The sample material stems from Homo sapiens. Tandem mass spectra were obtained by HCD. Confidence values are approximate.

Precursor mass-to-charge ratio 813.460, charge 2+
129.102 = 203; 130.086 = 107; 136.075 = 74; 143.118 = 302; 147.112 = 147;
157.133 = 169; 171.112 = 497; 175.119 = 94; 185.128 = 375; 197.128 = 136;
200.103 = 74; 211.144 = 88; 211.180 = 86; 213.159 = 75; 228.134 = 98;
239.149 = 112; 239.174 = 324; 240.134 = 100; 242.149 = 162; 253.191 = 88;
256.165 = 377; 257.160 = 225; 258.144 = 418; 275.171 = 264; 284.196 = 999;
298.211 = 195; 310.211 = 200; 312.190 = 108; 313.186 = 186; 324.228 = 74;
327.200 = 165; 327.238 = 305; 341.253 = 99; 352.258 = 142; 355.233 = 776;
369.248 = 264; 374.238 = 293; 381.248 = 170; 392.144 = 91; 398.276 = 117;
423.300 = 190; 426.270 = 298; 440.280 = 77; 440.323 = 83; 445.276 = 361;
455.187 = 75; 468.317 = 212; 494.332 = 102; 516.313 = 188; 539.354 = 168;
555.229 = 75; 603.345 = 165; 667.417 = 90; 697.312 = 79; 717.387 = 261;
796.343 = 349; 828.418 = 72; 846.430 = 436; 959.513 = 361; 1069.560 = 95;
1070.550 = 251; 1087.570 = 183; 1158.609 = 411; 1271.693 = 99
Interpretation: AVLALAQIENSAAVQK [very high]
Molecular formula: C71H124N20O23
Bond coverage: 14 of 15
Neutral mass: 1624.905 Da
Matched peaks:
129.102 = 203 y1-H2O; 130.086 = 107 y1-NH3; 136.075 = 74 ?; 143.118 = 302 a2; 147.112 = 147 y1;
157.133 = 169 int(LA-CO); 171.112 = 497 b2; 175.119 = 94 ?; 185.128 = 375 int(LA); 197.128 = 136 ?;
200.103 = 74 int(AQ); 211.144 = 88 ?; 211.180 = 86 ?; 213.159 = 75 int(VL); 228.134 = 98 int(VQ);
239.149 = 112 ?; 239.174 = 324 ?; 240.134 = 100 ?; 242.149 = 162 int(QI); 253.191 = 88 ?;
256.165 = 377 int(ALA); 257.160 = 225 y2-H2O; 258.144 = 418 y2-NH3; 275.171 = 264 y2; 284.196 = 999 b3;
298.211 = 195 int(LAL); 310.211 = 200 ?; 312.190 = 108 ?; 313.186 = 186 int(LAQ); 324.228 = 74 ?;
327.200 = 165 ?; 327.238 = 305 a4; 341.253 = 99 ?; 352.258 = 142 ?; 355.233 = 776 b4;
369.248 = 264 int(LALA); 374.238 = 293 y3; 381.248 = 170 ?; 392.144 = 91 ?; 398.276 = 117 ?;
423.300 = 190 ?; 426.270 = 298 int(LAQI); 440.280 = 77 ?; 440.323 = 83 a5; 445.276 = 361 y4;
455.187 = 75 ?; 468.317 = 212 b5; 494.332 = 102 ?; 516.313 = 188 y5; 539.354 = 168 b6;
555.229 = 75 ?; 603.345 = 165 y6; 667.417 = 90 b7; 697.312 = 79 ?; 717.387 = 261 y7;
796.343 = 349 ?; 828.418 = 72 y8-H2O; 846.430 = 436 y8; 959.513 = 361 y9; 1069.560 = 95 y10-H2O;
1070.550 = 251 y10-NH3; 1087.570 = 183 y10; 1158.609 = 411 y11; 1271.693 = 99 y12